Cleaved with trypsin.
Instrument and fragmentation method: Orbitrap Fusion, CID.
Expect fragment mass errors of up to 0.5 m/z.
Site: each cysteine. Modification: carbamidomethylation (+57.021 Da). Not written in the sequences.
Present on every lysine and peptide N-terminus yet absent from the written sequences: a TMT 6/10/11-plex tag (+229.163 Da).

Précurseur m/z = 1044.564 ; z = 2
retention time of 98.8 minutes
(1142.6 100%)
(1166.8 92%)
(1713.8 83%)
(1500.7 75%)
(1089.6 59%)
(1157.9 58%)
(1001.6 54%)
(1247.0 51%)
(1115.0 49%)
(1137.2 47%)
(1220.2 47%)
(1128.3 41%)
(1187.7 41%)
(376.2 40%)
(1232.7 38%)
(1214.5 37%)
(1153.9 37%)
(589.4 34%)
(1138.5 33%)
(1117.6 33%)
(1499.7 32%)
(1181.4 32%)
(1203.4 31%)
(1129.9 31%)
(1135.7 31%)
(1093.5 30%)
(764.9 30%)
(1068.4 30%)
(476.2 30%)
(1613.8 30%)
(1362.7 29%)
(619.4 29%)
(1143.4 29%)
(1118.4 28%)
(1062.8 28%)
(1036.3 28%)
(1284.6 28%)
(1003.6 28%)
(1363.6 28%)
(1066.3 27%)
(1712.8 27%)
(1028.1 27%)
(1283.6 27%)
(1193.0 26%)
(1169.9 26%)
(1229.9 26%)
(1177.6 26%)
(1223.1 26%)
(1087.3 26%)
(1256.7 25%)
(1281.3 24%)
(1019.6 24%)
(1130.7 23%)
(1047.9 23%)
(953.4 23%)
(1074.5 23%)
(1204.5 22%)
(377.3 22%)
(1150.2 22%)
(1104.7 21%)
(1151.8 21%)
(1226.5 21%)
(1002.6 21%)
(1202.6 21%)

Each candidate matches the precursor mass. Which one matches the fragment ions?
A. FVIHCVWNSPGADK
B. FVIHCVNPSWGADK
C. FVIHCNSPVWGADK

Result: C, FVIHCNSPVWGADK.

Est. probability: 0.99
Ion assignments: 376.2: y1, 476.2: b2, 589.4: b3, 619.4: y4, 1001.6: y7, 1002.6: y7 iso1, 1087.3: b7, 1202.6: y9, 1283.6: b9, 1362.7: y10, 1363.6: y10 iso1, 1499.7: y11, 1712.8: b13